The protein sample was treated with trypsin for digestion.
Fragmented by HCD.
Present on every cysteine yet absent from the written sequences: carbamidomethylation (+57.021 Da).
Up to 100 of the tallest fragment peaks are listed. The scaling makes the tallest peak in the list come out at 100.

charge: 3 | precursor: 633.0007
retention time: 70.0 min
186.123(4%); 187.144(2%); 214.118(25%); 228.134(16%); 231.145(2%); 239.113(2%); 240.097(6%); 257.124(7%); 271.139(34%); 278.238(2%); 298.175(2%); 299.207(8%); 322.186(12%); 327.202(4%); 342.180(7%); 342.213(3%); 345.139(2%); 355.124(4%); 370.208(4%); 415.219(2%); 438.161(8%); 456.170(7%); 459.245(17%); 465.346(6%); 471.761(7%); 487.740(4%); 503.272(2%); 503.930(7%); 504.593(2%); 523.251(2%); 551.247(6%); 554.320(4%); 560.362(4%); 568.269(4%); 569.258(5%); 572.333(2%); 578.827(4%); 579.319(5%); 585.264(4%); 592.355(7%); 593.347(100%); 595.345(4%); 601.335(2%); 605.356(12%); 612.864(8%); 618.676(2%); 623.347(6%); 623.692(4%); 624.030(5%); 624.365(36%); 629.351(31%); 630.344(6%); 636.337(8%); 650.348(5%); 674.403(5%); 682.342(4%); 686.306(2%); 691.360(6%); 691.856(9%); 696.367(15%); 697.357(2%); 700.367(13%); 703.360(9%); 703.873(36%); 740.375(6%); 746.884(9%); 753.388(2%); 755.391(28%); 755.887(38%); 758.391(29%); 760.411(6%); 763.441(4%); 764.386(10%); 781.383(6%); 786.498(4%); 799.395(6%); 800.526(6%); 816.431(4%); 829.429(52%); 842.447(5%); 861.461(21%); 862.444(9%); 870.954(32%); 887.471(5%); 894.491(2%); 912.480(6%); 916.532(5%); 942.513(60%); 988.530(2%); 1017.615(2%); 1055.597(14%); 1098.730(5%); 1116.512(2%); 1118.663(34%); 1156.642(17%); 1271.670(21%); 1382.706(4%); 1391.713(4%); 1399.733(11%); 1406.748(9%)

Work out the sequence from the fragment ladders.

Precursor m/z = 633.0007, charge = 3+, neutral mass = 1895.980 Da.

Starting from water plus a proton (19.018), the y series reads from the C-terminus:
y2 322.186: +303.168 = maybe F + R; order not shown
y3 459.245: +137.059 = H
y4 572.333: +113.088 = L/I
y5 629.351: +57.018 = G
y6 758.391: +129.040 = E
y7 829.429: +71.038 = A
y8 942.513: +113.084 = L/I
y9 1055.597: +113.084 = L/I
y10 1156.642: +101.045 = T
y11 1271.670: +115.028 = D
y12 1399.733: +128.063 = Q
From the last y ion to the whole peptide (MH+): 497.25 = residues not identified by this step

The b ladder begins at 1.007 (a proton) and is read from the N-terminus:
b2 214.118: +213.111 = maybe G + R, or N + V; order not shown
b3 271.139: +57.021 = G
b4 370.208: +99.069 = V

Given the precursor mass, the b ion at 370.208 and the y ion at 1399.733 break bonds that are 128.05 apart: Q

Combined: [213.111 Da]GVQQDTLLAEGLH[303.168 Da]. These steps give only the mass of each gap. Read L as L or I.

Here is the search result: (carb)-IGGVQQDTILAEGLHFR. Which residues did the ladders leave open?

The gap of 213.111 is (carb)-IG, calculated 213.111.
The gap of 303.168 is FR, calculated 303.170.
Peptide mass: 1895.985 Da (calculated).

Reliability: high
Explained peaks: 942.51: y8, 829.43: y7, 755.89: y13-17^2, 271.14: b3, 870.95: y16^2, 629.35: y5, 758.39: y6, 755.39: y13-18^2, 214.12: b2, 1271.67: y11, 1156.64: y10, 459.25: y3, 228.13: int. VQ, 1055.60: y9, 700.37: y12^2, 322.19: y2, 1399.73: y12, 691.86: y12-17^2, 862.44: y16-17^2, 636.34: y11^2, 471.76: y8^2, 257.12: int. QQ, 691.36: y12-18^2, 740.38: y6-18, 842.45: y15^2, 186.12: a2, 578.83: y10^2, 1382.71: y12-17, 370.21: b4, 554.32: y4-18, 342.21: a4, 345.14: int. QDT, 572.33: y4, 415.22: y7^2